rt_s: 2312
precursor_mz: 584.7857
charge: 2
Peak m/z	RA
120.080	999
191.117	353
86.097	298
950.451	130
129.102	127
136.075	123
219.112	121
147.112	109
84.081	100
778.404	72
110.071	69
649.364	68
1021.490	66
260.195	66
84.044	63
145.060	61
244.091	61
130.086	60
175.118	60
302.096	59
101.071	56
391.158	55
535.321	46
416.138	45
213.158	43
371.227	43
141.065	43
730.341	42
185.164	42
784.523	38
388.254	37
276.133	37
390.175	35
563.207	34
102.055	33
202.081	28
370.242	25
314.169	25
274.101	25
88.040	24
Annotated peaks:
- E-H2O immonium, 84.044
- K-NH3 immonium, 84.081
- L/I immonium, 86.097
- Q immonium, 101.071
- E immonium, 102.055
- F immonium, 120.080
- y1-H2O, 129.102
- y1-NH3, 130.086
- y1, 147.112
- a2, 191.117
- b2, 219.112
- internal AD[Carbamidomethyl], 244.091
- y2, 260.195
- internal D[Carbamidomethyl]E-CO, 274.101
- internal FQ, 276.133
- internal D[Carbamidomethyl]E, 302.096
- y3-H2O, 370.242
- y3-NH3, 371.227
- y3, 388.254
- internal NFQ, 390.175
- b3, 391.158
- internal D[Carbamidomethyl]EN, 416.138
- y4, 535.321
- internal D[Carbamidomethyl]ENF, 563.207
- y5, 649.364
- y6, 778.404
- y7, 950.451
- y8, 1021.490
Leading candidate: FAD[Carbamidomethyl]ENFQLK
Probability: 90%
Modifications: carbamidomethylation on D3
Calculated monoisotopic mass: 1167.5560 Da
Share of listed intensity explained: 84%
Backbone bonds with an ion: 8 of 8
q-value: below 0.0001
Species: Phaeodactylum tricornutum

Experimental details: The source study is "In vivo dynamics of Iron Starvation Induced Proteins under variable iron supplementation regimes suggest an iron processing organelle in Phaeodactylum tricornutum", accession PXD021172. Organism: Phaeodactylum tricornutum. Digestion of the proteins employed trypsin. Instrument for these spectra: Q Exactive Plus.